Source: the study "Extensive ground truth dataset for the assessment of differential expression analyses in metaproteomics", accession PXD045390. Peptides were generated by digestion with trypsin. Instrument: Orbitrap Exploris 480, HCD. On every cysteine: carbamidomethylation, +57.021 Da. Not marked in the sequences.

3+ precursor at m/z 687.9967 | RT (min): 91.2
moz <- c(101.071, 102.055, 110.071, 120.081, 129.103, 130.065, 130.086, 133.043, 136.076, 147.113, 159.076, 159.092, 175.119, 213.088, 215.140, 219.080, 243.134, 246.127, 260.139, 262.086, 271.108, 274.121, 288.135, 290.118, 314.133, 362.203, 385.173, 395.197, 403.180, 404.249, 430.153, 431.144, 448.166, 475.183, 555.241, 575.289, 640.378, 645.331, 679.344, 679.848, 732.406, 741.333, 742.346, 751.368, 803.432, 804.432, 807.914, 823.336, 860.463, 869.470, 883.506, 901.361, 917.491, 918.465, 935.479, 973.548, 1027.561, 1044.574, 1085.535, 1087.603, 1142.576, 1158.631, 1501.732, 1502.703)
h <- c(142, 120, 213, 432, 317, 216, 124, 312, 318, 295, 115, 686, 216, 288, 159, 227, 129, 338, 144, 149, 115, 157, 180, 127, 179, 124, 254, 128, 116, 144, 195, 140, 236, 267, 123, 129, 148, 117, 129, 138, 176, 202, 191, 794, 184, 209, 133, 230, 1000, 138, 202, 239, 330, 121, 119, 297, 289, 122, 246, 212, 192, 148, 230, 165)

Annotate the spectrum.
147.11 -> y1; 404.25 -> y4; 640.38 -> y6; 883.51 -> y9; 1027.56 -> y11; 1142.58 -> y12; 645.33 -> y13²⁺; 1501.73 -> y15; 751.37 -> y15²⁺; 807.91 -> y16²⁺; 288.14 -> b2; 448.17 -> b3; 129.10 -> y1-H2O; 130.09 -> y1-NH3; 430.15 -> b3-H2O; 260.14 -> a2; 475.18 -> int(PDFD); 110.07 -> imm(H); 120.08 -> imm(F); 133.04 -> imm(C(cam)); 159.09 -> imm(W)

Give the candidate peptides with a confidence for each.
WTCLPDFDGSGSVHVTGVK 99%

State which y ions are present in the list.
y1, y4, y6, y9, y11, y12, y13, y15 and y16.